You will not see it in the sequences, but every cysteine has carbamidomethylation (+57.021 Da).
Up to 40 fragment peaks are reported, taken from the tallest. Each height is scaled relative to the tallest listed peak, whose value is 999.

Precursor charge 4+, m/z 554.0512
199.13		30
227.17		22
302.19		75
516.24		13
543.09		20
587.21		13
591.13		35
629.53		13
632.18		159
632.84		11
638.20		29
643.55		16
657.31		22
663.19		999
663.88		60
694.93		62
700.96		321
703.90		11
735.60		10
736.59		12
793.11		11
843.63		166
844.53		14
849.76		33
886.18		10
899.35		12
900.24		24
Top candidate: LLTDAYK(+8)DLLK(+8)EYDVDFK(+8), high, 99%
Formula: C84[13C]18H157N15[15N]6O32; Calculated monoisotopic mass: 2212.1729 Da; Mass error: +1.2 ppm; Matched intensity: 77%; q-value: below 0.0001; Species: Staphylococcus aureus; Measured neutral mass: 2212.176 Da
Annotation:
ion	m/z
a2	199.13
b2	227.17
y2	302.19
y14(3+)	591.13
b16-H2O(3+)	632.18
b16(3+)	638.20
y16(3+)	663.19
y11(2+) or y17(3+)	700.96
b14(2+)	849.76

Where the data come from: The biological material was derived from Staphylococcus aureus subsp. aureus str. Newman. The study examines how a T-box riboswitch and RNase III/RNase J-mediated RNA decay control the methionine biosynthesis operon metICFE-mdh in Staphylococcus aureus. For proteomics, bacteria grown in chemically defined medium without methionine were given methionine and sampled over time, both for label-free protein quantification and for protein half-life determination by a SILAC-style heavy/light arginine and lysine medium switch. Digest: trypsin. The technique used to fragment the peptides was CID. MS2 resolution: low (0.5 m/z tolerance).